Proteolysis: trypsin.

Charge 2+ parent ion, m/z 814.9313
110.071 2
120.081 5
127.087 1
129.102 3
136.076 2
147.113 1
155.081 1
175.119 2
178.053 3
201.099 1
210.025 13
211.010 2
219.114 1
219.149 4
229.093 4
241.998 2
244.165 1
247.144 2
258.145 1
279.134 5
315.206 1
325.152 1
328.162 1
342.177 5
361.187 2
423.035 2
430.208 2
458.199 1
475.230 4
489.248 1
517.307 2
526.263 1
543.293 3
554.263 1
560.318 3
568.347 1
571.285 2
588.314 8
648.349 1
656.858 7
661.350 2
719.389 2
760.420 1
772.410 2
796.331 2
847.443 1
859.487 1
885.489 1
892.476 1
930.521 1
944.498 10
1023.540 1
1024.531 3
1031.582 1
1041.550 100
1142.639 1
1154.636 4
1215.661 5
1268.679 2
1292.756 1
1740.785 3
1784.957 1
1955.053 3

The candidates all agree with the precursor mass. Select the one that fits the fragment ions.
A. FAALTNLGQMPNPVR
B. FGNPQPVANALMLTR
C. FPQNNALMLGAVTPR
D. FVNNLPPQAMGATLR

FVNNLPPQAMGATLR, listed as D. Matched b and y ions per candidate: 2 for A, 1 for B, 2 for C and 13 for D.

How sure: 99%
Fragment annotation:
F immonium 120.081
y(1) 175.119
internal NN-28 201.099
a(2) 219.149
internal NN 229.093
b(2) 247.144
internal VNN 328.162
internal NNL 342.177
b(3) 361.187
b(4)-17 458.199
b(4) 475.230
y(5) 517.307
a(5) 560.318
b(5)-17 571.285
b(5) 588.314
y(6) 648.349
y(7) 719.389
y(8) 847.443
y(9) 944.498
y(10)-18 1023.540
y(10)-17 1024.531
y(10) 1041.550
y(11) 1154.636
y(12) 1268.679